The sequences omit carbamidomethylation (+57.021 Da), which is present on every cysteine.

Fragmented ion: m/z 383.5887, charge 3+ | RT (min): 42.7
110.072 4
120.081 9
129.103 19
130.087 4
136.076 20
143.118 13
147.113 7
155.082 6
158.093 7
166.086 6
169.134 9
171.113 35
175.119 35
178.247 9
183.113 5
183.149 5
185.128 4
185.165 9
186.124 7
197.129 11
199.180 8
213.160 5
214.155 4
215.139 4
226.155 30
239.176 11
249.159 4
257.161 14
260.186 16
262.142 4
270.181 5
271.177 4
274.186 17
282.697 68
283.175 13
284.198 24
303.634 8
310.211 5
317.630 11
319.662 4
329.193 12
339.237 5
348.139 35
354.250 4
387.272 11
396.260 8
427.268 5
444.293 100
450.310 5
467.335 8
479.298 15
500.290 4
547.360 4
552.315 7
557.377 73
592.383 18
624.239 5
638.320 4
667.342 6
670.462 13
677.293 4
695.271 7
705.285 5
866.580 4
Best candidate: PGKPVILGIVR
Match probability: 0.99
Modified residues: none | Molecular formula: C54H97N15O12 | Monoisotopic mass: 1147.7441 Da | Precursor error: +0.1 ppm | Bonds covered: 8 of 10 | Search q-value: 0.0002 | Precursor neutral mass: 1147.744 Da | Order not shown by the fragments: P1-G2, P4-V5
Peak labels: 444.293: y4, 557.377: y5, 175.119: y1, 284.198: ILG internal, 592.383: b6, 274.186: y2, 479.298: b5, 257.161: y2-NH3, 670.462: y6, 283.175: b3, 387.272: y3, 158.093: y1-NH3, 155.082: b2, 310.211: PVI internal, 270.181: GIV internal, 427.268: y4-NH3, 866.580: y8

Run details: The sample is from Moorella thermoacetica ATCC 39073. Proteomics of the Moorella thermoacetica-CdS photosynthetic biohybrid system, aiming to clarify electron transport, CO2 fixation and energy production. Protease: trypsin. Run on Orbitrap Fusion Lumos, fragmented with HCD.